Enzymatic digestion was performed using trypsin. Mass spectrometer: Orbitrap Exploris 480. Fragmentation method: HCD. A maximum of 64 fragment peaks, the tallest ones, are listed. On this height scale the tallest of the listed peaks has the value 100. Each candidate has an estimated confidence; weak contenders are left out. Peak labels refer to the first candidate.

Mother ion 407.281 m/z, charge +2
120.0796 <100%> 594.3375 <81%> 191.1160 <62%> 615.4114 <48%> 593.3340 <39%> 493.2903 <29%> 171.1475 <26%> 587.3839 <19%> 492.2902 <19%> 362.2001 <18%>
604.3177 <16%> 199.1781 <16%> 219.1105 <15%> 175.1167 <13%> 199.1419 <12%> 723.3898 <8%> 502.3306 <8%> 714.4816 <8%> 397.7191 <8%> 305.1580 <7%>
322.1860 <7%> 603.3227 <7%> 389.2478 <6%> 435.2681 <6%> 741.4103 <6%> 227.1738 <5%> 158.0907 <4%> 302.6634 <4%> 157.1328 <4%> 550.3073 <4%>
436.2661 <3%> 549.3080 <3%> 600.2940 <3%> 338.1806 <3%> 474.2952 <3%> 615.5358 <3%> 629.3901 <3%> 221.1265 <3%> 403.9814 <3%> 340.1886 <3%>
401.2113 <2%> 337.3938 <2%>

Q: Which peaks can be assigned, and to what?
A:
mz,ion
175.12,y1 +R
389.25,y3 +TL
502.33,y4 +L
615.41,y5 +L
714.48,y6 +V
199.14,b2 +VV
158.09,y1-NH3
171.15,a2

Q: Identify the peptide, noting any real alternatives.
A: VVLLTLR
How sure: near certain

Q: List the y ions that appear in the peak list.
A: y1, y3, y4, y5 and y6.

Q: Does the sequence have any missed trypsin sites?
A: No missed cleavages.